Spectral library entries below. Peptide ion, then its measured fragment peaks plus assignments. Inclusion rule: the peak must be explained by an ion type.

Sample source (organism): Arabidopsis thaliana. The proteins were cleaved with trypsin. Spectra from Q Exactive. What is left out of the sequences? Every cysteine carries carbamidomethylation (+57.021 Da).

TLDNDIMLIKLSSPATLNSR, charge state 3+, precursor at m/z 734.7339
542.208 5 b5-NH3
559.231 4 b5
587.336 12 y11 2+
590.321 11 y5
643.876 5 y12 2+
661.366 10 y6
758.417 60 y7
765.935 15 y14 2+
845.452 30 y8
932.484 82 y9
937.015 20 y17 2+
994.530 100 y18 2+
1045.568 91 y10
1173.662 90 y11
1286.742 32 y12
1399.824 24 y13
How sure: high

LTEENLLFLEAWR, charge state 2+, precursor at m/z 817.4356
561.275 16 y4
570.246 6 b5-NH3
587.269 9 b5
674.363 32 y5
821.432 99 y6
934.517 100 y7
1047.600 44 y8
1161.647 56 y9
1290.688 50 y10
1419.736 58 y11
How sure: high